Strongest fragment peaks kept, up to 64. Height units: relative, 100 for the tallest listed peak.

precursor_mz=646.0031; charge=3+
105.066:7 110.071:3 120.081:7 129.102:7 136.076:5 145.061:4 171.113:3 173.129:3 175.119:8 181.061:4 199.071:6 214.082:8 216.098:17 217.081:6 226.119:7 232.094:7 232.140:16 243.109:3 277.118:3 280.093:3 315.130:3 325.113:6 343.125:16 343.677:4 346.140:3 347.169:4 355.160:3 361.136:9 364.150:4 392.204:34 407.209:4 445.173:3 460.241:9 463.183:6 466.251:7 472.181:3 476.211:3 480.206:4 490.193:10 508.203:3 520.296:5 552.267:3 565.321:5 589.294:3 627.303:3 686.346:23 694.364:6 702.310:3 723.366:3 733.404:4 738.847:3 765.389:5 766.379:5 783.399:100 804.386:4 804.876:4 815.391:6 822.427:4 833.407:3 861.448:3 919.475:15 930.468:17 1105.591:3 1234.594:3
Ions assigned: 175.119 -> y1, 466.251 -> y4, 565.321 -> y5, 694.364 -> y6, 822.427 -> y7, 919.475 -> y8, 460.241 -> y8 2+, 833.407 -> b8, 392.204 -> y3-NH3, 815.391 -> b8-H2O, 355.160 -> PQE internal, 110.071 -> imm. H, 136.076 -> imm. Y
Proposed peptide: IPEGYTATLAPQEVGPHR
Estimated confidence: high, 90%
Modified residues: none
Precursor mass error: +1.3 ppm
Matched intensity: 22%

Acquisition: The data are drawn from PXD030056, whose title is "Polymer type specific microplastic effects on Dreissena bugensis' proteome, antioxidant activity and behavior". Organism of origin: Dreissena rostriformis bugensis. Quagga mussels (Dreissena bugensis) were exposed for nine days to microplastic particles of polyamide, polyethylene terephthalate, polystyrene or polylactic acid, or to ground mussel shell as a natural particle control. Behaviour, antioxidant enzyme activity and the digestive gland proteome were compared between exposure groups. Conditions of this sample: material: digestive gland. The protease here was trypsin. Instrument: Q Exactive HF-X.